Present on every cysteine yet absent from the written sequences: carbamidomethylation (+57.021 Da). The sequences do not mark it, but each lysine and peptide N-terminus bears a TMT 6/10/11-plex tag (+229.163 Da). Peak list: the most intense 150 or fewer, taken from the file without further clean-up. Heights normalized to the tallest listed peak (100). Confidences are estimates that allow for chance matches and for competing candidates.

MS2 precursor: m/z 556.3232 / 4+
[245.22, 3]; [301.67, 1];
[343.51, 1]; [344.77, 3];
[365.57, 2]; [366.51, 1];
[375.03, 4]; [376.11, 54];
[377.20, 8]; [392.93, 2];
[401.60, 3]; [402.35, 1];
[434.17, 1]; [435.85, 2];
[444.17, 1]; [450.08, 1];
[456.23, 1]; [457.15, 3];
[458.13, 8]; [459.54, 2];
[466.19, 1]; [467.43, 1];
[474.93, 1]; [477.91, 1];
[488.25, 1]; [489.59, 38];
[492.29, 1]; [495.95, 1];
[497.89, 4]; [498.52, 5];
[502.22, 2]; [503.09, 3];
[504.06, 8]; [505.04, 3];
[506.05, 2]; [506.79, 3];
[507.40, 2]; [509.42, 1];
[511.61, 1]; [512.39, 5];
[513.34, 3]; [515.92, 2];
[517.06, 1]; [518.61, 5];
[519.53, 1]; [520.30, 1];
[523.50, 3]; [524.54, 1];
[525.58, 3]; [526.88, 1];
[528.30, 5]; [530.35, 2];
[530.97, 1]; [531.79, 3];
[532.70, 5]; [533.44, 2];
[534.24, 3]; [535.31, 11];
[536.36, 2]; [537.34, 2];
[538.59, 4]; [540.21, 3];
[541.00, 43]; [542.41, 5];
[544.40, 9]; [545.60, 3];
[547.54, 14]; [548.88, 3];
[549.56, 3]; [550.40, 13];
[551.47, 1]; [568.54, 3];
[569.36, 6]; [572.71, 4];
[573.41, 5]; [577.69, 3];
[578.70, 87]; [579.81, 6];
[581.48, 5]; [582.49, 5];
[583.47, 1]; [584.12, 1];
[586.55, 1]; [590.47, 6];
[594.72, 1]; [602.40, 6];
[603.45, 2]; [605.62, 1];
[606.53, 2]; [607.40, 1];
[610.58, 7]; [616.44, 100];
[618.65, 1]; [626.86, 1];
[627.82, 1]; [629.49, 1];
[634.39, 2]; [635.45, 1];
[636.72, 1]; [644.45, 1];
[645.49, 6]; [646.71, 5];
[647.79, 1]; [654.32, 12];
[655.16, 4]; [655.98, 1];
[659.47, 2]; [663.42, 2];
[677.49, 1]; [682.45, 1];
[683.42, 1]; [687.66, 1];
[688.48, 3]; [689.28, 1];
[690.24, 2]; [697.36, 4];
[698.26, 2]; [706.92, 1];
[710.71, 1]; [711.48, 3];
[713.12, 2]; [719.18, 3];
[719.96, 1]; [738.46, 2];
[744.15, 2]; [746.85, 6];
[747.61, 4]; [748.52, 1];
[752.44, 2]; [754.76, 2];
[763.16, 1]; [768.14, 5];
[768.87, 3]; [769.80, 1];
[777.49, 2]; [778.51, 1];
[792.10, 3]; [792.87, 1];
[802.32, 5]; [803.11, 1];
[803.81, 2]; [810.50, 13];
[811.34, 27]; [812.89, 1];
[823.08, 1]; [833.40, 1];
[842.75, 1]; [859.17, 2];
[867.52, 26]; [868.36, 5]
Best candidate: ASDGGANIQLHAQQLLK
Estimated probability: 99%
PTMs: only the fixed ones
Mass error: +2.4 ppm
Share of listed intensity explained: 33%
Backbone bonds with an ion: 6 of 16
Precursor neutral mass: 2221.264 Da
Residues whose order the peaks leave open: A1-N7, Q9-L10, H11-Q14
Fragment matches: 578.70 -> b10++, 376.11 -> y1+, 489.59 -> y2+, 811.34 -> b14++, 867.52 -> b15++, 654.32 -> y9++, 377.20 -> y1+ isotope, 602.40 -> y3+, 802.32 -> b7+, 603.45 -> y3+ isotope

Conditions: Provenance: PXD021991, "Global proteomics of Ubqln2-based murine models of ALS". Organisms in this study: Homo sapiens and Mus musculus. Conditions of this sample: material: hippocampus; tmt channels: Ubqln2 knockout and wild type littermates mixed; method: TMT10-plex SPS-MS3, Orbitrap Fusion; fraction: 9. Digestion enzyme: trypsin. Precursors were fragmented using CID. Fragment m/z values are accurate only to about 0.5.